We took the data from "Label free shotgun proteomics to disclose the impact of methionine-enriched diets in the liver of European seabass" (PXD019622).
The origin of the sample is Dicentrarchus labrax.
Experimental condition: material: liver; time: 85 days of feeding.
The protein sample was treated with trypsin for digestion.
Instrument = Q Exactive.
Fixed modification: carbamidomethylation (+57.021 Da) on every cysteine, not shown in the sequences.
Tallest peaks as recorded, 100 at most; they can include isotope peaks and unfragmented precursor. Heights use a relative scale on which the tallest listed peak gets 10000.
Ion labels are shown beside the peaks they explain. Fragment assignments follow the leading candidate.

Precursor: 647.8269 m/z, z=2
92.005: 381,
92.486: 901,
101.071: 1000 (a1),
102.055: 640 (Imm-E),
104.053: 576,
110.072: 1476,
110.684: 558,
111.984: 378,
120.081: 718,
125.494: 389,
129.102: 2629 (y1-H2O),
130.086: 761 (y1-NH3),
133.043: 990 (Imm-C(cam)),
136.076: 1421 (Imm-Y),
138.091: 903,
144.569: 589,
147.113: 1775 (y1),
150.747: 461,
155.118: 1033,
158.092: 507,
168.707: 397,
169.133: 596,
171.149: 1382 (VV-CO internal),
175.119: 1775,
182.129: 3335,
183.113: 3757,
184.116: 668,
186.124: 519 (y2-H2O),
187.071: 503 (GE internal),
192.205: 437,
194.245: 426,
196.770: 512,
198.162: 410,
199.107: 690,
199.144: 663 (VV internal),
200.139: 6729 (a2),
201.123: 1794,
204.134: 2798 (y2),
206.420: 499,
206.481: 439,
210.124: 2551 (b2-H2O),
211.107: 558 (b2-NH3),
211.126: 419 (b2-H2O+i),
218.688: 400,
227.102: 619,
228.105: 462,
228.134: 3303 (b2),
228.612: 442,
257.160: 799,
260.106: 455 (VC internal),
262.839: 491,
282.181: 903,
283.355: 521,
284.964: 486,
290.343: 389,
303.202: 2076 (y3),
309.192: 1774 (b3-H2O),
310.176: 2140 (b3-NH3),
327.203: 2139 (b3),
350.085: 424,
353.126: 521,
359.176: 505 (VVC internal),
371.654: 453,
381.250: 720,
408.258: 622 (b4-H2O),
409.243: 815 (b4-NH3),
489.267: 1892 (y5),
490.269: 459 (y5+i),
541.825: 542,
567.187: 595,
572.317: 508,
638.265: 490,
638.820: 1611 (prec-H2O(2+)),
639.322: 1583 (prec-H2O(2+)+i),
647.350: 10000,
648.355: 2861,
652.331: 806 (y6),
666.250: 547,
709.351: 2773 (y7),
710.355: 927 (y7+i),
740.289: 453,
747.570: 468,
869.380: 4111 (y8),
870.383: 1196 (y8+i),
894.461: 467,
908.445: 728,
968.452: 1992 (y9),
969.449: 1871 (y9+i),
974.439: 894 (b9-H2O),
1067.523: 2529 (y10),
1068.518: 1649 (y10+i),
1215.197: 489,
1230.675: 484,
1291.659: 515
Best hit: QVVVCGYGEVGK
Match confidence: almost certain
Could also be: none in contention
Modifications: only the fixed ones
Theoretical neutral mass: 1293.6387 Da
Precursor error: +0.4 ppm
Matched intensity: 55%
Measured neutral mass: 1293.639 Da